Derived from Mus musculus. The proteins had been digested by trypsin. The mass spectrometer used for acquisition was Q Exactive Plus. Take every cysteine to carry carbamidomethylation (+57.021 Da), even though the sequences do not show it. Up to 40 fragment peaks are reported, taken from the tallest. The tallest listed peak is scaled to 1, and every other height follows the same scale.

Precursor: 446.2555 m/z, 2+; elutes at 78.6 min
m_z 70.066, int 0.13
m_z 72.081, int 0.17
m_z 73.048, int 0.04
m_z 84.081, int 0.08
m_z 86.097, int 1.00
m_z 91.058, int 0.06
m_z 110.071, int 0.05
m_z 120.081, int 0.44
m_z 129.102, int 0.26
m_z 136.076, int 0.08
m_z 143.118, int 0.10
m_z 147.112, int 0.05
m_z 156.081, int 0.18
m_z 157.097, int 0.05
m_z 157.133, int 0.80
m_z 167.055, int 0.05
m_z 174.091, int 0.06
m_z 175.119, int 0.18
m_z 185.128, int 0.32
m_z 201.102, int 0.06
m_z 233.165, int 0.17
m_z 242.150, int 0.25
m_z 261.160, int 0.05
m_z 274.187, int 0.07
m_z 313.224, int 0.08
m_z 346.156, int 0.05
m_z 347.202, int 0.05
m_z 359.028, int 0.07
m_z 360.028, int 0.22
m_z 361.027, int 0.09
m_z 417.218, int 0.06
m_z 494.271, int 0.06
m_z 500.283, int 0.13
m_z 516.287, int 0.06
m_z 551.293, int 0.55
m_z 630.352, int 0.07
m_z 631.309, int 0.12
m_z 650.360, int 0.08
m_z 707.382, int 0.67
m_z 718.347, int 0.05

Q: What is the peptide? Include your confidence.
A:
1) ALGVGFATR, 99%

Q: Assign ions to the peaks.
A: 72.081 [V immonium], 86.097 [L/I immonium], 120.081 [F immonium], 129.102 [int GV-CO], 157.097 [int GV], 157.133 [a2], 175.119 [y1], 185.128 [b2], 242.150 [b3], 347.202 [y3], 494.271 [y4], 551.293 [y5], 650.360 [y6], 707.382 [y7]

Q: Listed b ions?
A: b2 and b3.